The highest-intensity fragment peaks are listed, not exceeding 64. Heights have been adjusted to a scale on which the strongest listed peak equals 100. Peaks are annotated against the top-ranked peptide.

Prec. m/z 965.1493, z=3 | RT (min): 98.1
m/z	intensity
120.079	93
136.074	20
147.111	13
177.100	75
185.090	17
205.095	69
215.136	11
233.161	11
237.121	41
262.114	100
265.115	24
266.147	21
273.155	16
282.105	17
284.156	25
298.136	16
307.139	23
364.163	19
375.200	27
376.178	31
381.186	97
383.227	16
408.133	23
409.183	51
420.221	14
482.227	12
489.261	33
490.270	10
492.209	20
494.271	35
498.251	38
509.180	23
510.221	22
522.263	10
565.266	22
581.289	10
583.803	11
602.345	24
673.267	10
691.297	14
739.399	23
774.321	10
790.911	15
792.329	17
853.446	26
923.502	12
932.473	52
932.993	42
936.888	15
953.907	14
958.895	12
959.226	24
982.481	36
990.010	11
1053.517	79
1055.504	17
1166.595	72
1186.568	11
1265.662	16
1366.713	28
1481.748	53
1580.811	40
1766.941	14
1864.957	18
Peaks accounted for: F immonium = 120.079 | Y immonium = 136.074 | y1 = 147.111 | a2 = 177.100 | internal-PS = 185.090 | b2 = 205.095 | internal-IT = 215.136 | internal-TY-CO = 237.121 | b3 = 262.114 | internal-TY = 265.115 | internal-PSV-H2O = 266.147 | internal-PSV = 284.156 | y3 = 376.178 | a4 = 381.186 | internal-PSVV = 383.227 | internal-YED = 408.133 | b4 = 409.183 | y4 = 489.261 | a5 = 494.271 | internal-PSVVD = 498.251 | internal-TYED = 509.180 | b5 = 522.263 | y10(2+) = 583.803 | y5 = 602.345 | y6 = 739.399 | y14(2+) = 790.911 | y7 = 853.446 | y17(2+) = 932.473 | y8 = 982.481 | y18(2+) = 990.010 | y9 = 1053.517 | y10 = 1166.595 | y21(2+) = 1186.568 | y11 = 1265.662 | y12 = 1366.713 | y13 = 1481.748 | y14 = 1580.811
Putative peptide: GFGFITYEDPSVVDTVIAENHIINDK
ID confidence: confident, 99%
Modifications: none; Molecular formula: C131H197N31O43; Mass error: +2.7 ppm; Share of listed intensity explained: 75%; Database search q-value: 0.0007; Residues the ladder does not order: G1-F2, T6-E8, P10-V12, N24-D25

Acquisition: Conditions of this sample: organism: Nicotiana benthamiana. Cleaved with trypsin. Acquired on Orbitrap Exploris 480 with HCD.